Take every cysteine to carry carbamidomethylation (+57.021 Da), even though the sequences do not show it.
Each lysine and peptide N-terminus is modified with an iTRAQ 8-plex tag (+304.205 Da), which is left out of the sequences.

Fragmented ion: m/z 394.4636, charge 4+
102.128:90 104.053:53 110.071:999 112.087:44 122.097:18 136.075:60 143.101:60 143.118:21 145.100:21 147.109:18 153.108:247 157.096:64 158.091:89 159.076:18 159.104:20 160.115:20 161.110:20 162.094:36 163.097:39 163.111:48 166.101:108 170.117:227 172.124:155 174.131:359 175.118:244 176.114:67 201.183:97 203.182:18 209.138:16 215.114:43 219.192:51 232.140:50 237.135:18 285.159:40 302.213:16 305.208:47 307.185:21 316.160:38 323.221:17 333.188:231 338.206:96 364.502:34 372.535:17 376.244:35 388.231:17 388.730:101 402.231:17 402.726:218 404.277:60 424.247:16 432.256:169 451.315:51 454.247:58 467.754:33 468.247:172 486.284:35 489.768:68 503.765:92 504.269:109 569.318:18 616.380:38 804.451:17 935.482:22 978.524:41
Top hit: VRDEMAHVTGR
Confidence in the match: 99%
Molecular formula: C58[13C]7H111N22[15N]O20S
Precursor mass error: -3.1 ppm
Share of listed intensity explained: 53%
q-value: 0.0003
Stretches of unproven order: R2-D3
Interpreted peaks:
175.118	y1 +R
232.140	y2 +G
333.188	y3 +T
432.256	y4 +V
569.318	y5 +H
285.159	y5++
404.277	b1 +V
338.206	b3++ +RD
804.451	b4 +E
402.726	b4++
935.482	b5 +M
468.247	b5++
503.765	b6++ +A
158.091	y1-NH3
215.114	y2-NH3
316.160	y3-NH3
159.076	internal-TG
209.138	internal-HV-CO
237.135	internal-HV
104.053	immonium M
110.071	immonium H
112.087	immonium R-NH3
504.269	b6++ M+1

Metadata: The peptides result from digestion with trypsin. Which instrument? Q Exactive.